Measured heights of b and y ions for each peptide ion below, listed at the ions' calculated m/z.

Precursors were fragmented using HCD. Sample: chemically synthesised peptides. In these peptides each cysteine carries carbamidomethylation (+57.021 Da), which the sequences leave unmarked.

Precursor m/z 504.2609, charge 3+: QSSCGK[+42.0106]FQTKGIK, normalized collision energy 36
147.113(999) (y(1))
216.098(90) (b(2))
303.130(110) (b(3))
317.218(849) (y(3))
411.248(260) (y(7)++)
445.313(230) (y(4))
496.300(280) (y(8)++)
524.811(739) (y(9)++)
546.361(599) (y(5))
604.826(340) (y(10)++)
648.342(220) (y(11)++)
674.420(420) (y(6))
821.488(999) (y(7))
991.594(110) (y(8))
1048.615(260) (y(9))

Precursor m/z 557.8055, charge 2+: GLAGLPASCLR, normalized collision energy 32
171.113(90) (b(2))
175.119(20) (y(1))
242.150(40) (b(3))
299.171(160) (b(4))
352.181(170) (y(6)++)
412.255(40) (b(5))
535.266(30) (y(4))
606.303(30) (y(5))
703.356(999) (y(6))
816.440(20) (y(7))
873.461(90) (y(8))
944.498(60) (y(9))

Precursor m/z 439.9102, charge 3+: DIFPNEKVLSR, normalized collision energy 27
175.119(20) (y(1))
229.118(110) (b(2))
262.151(20) (y(2))
375.235(40) (y(3))
423.246(90) (y(7)++)
471.772(779) (y(8)++)
474.303(60) (y(4))
545.306(999) (y(9)++)
602.398(40) (y(5))
731.441(30) (y(6))
845.484(60) (y(7))
942.537(10) (y(8))

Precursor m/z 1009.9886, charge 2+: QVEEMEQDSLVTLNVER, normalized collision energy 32
175.119(190) (y(1))
228.134(240) (b(2))
304.162(130) (y(2))
357.177(200) (b(3))
403.230(160) (y(3))
486.219(240) (b(4))
517.273(430) (y(4))
617.260(50) (b(5))
630.357(210) (y(5))
731.405(999) (y(6))
746.303(60) (b(6))
830.473(539) (y(7))
943.557(240) (y(8))
1030.589(649) (y(9))
1145.616(569) (y(10))
1189.504(40) (b(10))
1273.675(529) (y(11))
1288.573(40) (b(11))
1402.717(380) (y(12))
1533.758(170) (y(13))
1662.800(120) (y(14))
1791.843(50) (y(15))

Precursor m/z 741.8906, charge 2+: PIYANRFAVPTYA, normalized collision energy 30
211.144(160) (b(2))
253.118(340) (y(2))
354.166(50) (y(3))
374.207(50) (b(3))
431.732(30) (b(7)++)
445.245(10) (b(4))
451.219(559) (y(4))
467.251(120) (b(8)++)
516.785(160) (b(9)++)
550.287(40) (y(5))
565.311(70) (b(10)++)
615.835(50) (b(11)++)
697.367(10) (b(12)++)
715.389(40) (b(6))
862.457(30) (b(7))
933.494(210) (b(8))
1032.562(999) (b(9))
1038.537(40) (y(9))
1109.574(80) (y(10))
1230.663(120) (b(11))
1272.637(230) (y(11))
1385.721(30) (y(12))

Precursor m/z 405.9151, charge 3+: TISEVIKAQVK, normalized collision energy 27
147.113(50) (y(1))
215.139(70) (b(2))
246.181(20) (y(2))
343.732(20) (y(6)++)
374.240(10) (y(3))
393.266(130) (y(7)++)
445.277(100) (y(4))
457.787(50) (y(8)++)
501.303(999) (y(9)++)
557.845(120) (y(10)++)
573.372(150) (y(5))
686.456(150) (y(6))
785.524(90) (y(7))

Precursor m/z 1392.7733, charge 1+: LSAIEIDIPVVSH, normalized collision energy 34
156.077(370) (y(1))
243.109(519) (y(2))
272.160(230) (b(3))
342.177(330) (y(3))
385.245(200) (b(4))
514.287(370) (b(5))
538.298(999) (y(5))
651.382(160) (y(6))
742.398(340) (b(7))

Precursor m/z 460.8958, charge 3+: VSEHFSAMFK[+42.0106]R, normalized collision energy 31
175.119(240) (y(1))
187.108(40) (b(2))
246.650(80) (y(3)++)
312.170(40) (y(4)++)
345.224(300) (y(2))
453.209(80) (b(4))
492.293(999) (y(3))
533.269(589) (y(8)++)
597.790(30) (y(9)++)
600.278(70) (b(5))
623.333(490) (y(4))
641.306(480) (y(10)++)
687.310(80) (b(6))
694.370(340) (y(5))
758.347(170) (b(7))
781.403(889) (y(6))
889.387(20) (b(8))
928.471(779) (y(7))
1065.530(70) (y(8))

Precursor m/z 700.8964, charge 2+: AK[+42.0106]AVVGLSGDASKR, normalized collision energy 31
175.119(80) (y(1))
242.150(549) (b(2))
303.214(10) (y(2))
313.187(749) (b(3))
341.218(110) (b(7)++)
390.246(10) (y(3))
412.255(320) (b(4))
461.283(160) (y(4))
495.272(60) (y(10)++)
511.324(80) (b(5))
544.807(30) (y(11)++)
568.345(40) (b(6))
580.325(100) (y(12)++)
633.331(110) (y(6))
665.378(40) (y(13)++)
681.429(20) (b(7))
720.363(320) (y(7))
833.448(140) (y(8))
890.469(999) (y(9))
989.537(809) (y(10))
1088.606(340) (y(11))
1159.643(519) (y(12))

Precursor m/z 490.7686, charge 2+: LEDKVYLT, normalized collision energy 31
120.066(999) (y(1))
233.150(200) (y(2))
243.134(494) (b(2))
358.161(129) (b(3))
374.697(35) (b(6)++)
396.213(24) (y(3))
486.256(212) (b(4))
495.281(24) (y(4))
585.324(435) (b(5))
738.403(400) (y(6))
748.388(928) (b(6))
861.472(165) (b(7))
867.446(235) (y(7))